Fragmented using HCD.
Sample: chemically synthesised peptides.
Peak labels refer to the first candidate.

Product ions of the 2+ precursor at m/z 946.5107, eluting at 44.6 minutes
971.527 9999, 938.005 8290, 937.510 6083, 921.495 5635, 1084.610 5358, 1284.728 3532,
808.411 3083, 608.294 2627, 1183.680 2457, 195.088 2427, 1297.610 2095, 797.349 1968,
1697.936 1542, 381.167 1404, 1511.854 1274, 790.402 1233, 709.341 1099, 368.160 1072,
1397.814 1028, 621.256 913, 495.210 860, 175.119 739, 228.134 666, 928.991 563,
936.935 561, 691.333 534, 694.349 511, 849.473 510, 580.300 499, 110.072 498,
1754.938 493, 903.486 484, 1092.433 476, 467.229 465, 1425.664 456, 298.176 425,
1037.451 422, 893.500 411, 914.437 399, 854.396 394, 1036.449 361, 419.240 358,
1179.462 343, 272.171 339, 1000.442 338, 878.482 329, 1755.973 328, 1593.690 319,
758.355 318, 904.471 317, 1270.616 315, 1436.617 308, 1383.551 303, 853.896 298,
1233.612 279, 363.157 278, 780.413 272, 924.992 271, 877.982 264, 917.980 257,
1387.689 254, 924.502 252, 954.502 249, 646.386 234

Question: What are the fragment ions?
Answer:
110.072 imm. H
175.119 y1
195.088 b2
228.134 int NL
363.157 b3-H2O
381.167 b3
495.210 b4
580.300 a5
608.294 b5
646.386 y6
691.333 b6-H2O
709.341 b6
780.413 a7
790.402 b7-H2O
808.411 b7
849.473 y15(2+)
877.982 y16(2+)
878.482 y16(2+) 13C
893.500 a8
903.486 b8-H2O
904.471 b8-NH3
921.495 b8
937.510 precursor-H2O(2+)
938.005 precursor-NH3(2+)
954.502 y9-NH3
971.527 y9
1084.610 y10
1183.680 y11
1284.728 y12
1397.814 y13
1511.854 y14
1697.936 y15

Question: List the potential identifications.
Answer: HGWNLTVLPNNTGSILR
Chance of being right: 0.99

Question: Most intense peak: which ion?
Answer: The annotation at m/z 971.527 is y9, which stands for the last 9 residues (PNNTGSILR), charge 1+.